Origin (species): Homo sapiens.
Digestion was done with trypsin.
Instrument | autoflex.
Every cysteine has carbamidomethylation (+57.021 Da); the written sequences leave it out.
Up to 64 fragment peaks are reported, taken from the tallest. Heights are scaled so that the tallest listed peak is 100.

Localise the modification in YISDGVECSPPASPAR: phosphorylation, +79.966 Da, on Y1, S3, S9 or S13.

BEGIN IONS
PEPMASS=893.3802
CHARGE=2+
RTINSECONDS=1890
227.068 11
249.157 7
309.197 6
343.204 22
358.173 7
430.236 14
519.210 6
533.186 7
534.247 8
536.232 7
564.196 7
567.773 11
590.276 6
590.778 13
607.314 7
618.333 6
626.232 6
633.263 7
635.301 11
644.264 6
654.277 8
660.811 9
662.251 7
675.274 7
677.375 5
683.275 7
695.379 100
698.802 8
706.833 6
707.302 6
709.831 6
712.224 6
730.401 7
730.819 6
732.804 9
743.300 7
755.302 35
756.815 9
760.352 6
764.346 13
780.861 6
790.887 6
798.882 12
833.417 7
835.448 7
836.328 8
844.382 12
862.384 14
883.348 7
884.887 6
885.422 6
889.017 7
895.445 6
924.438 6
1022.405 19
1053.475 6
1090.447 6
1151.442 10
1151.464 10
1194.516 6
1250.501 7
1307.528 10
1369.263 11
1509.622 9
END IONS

S9 accounts for y4 at 430.236 and y7 at 695.379, which S13 cannot do. Looking at b7 at 764.346, y8 at 862.384 and y9 at 1022.405, the match is with S9, not with S3. Evidence: y14(2+) at 755.302, y8 at 862.384 and y9 at 1022.405. Fits S9. Does not fit Y1. Answer: S9 (YISDGVECS[Phospho]PPASPAR).

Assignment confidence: 98%
Peak annotations:
343.204: y3
430.236: y4
695.379: y7
862.384: y8
1022.405: y9
1151.464: y10
1250.501: y11
1307.528: y12
654.277: y12(2+)
1509.622: y14
755.302: y14(2+)
536.232: b5
635.301: b6
764.346: b7
677.375: y7-18
924.438: y9-98
1053.475: y10-98
1090.447: b10-98
249.157: a2
844.382: precursor-98(2+)